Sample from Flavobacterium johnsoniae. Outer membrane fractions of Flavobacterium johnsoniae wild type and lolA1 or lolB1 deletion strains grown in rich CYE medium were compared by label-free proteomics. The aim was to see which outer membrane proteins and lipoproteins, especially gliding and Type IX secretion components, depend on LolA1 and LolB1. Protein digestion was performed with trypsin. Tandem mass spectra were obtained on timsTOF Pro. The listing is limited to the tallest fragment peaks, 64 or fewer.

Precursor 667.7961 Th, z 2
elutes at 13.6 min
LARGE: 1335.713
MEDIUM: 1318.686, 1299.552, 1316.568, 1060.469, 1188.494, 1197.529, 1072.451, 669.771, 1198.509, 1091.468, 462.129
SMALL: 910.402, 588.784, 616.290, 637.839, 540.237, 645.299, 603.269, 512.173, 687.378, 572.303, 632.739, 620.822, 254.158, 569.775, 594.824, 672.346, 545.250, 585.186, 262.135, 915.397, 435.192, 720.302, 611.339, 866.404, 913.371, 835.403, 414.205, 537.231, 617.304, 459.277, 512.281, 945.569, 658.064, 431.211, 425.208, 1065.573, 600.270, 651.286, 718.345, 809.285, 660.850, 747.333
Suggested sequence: HHGVNAMYYDK (confident, 99%)
Mods: none; Molecular formula: C59H83N17O17S; Precursor error: -7.3 ppm; Bonds covered: 9 of 10; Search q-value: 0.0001; From protein: ATP-dependent Clp protease proteolytic subunit (clpP, A0A1M6RHV8); Taxon: Flavobacterium johnsoniae; Measured neutral mass: 1333.578 Da
Annotation: {"y2+": 262.135, "y3+": 425.208, "b4+": 431.211, "b9++": 537.231, "b5+": 545.250, "b6+": 616.290, "b7+": 747.333, "b8+": 910.402, "y9+": 1060.469, "b10+": 1188.494, "y10+": 1197.529}